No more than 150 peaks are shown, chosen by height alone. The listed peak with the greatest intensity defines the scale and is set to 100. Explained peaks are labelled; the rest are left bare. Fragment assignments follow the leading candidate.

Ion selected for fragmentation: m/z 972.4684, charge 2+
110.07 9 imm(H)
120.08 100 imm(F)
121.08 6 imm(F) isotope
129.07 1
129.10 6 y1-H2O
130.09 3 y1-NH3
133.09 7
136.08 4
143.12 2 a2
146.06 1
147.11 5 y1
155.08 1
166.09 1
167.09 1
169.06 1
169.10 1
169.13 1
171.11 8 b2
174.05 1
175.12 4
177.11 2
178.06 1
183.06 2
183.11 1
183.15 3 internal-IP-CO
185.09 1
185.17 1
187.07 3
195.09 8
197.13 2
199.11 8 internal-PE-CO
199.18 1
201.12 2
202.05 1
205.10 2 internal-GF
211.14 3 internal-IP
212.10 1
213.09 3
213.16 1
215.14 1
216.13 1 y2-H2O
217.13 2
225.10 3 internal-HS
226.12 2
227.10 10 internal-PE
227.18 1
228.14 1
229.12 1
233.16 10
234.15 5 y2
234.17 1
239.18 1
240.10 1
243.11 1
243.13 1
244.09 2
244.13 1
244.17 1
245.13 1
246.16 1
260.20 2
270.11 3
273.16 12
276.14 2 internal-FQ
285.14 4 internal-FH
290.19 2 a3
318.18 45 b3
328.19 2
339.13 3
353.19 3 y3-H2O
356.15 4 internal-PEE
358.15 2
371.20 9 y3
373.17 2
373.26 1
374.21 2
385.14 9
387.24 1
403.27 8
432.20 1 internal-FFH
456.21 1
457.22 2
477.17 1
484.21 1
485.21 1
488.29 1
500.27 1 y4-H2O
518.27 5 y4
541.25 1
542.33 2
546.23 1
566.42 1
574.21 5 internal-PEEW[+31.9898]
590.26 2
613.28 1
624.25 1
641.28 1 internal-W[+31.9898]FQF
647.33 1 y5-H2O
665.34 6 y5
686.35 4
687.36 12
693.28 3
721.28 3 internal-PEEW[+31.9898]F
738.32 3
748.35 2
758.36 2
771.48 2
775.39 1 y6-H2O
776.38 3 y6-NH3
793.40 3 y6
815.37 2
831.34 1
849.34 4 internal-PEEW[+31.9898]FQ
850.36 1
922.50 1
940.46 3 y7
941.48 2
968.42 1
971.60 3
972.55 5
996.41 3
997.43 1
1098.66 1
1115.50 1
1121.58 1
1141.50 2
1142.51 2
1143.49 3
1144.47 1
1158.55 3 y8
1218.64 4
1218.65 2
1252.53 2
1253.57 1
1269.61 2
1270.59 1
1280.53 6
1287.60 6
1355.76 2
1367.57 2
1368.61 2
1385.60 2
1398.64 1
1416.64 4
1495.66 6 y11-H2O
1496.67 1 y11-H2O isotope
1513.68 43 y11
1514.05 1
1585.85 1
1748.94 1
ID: LGFIPEEW[+31.9898]FQFFHSK (0.45); else LGFLPEEW[+31.9898]FQFFHSK (0.45)
Mass alone cannot separate the I and L versions.

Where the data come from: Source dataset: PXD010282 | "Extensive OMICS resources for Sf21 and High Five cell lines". Species listed for the study: Spodoptera frugiperda and Trichoplusia ni. The sample: strain: Sf21; material: cells; extract: tryptic peptides, high pH reversed-phase prefractionated; method: MaxQuant Andromeda peak list, HCD FTMS. Digestion was done with trypsin. Multiply charged fragments may be listed at their singly charged m/z, since the data were charge-deconvoluted.